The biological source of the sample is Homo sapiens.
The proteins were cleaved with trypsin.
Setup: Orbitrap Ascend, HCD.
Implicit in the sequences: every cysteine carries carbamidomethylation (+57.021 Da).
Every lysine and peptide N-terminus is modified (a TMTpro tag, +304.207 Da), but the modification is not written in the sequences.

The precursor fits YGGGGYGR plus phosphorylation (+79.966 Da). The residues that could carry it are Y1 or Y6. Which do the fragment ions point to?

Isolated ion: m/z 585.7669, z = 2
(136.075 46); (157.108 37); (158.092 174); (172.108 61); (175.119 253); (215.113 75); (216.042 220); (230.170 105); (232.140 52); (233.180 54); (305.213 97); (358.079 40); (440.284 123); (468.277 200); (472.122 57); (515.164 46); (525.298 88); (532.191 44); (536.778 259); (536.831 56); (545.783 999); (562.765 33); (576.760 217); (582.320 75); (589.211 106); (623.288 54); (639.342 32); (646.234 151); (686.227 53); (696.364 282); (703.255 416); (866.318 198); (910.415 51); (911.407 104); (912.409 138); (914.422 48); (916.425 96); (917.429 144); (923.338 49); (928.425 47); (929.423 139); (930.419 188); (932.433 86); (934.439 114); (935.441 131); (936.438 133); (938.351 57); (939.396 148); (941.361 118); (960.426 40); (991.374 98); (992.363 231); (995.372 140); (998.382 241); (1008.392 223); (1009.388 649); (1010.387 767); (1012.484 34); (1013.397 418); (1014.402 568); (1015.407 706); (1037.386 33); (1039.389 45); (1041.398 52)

The signal assigned to b1+ at 468.277, b5+ at 696.364 and y7+ at 703.255 is compatible with Y6 and not with Y1. Site: Y6. Peptide: YGGGGY[Phospho]GR.

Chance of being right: 99%
Ion assignments:
y1+	175.119
y2+	232.140
y4+	532.191
y5+	589.211
y6+	646.234
y7+	703.255
b1+	468.277
b2+	525.298
b3+	582.320
b4+	639.342
b5+	696.364
b6+	939.396
y1-H2O+	157.108
y1-NH3+	158.092
y2-NH3+	215.113
y4-NH3+	515.164
y7-NH3+	686.227
a1+	440.284
precursor-H3PO4++	536.778
precursor-H2O++	576.760
internal GGY[Phospho]	358.079
Y immonium	136.075
Y(ph) immonium	216.042
tag ion	305.213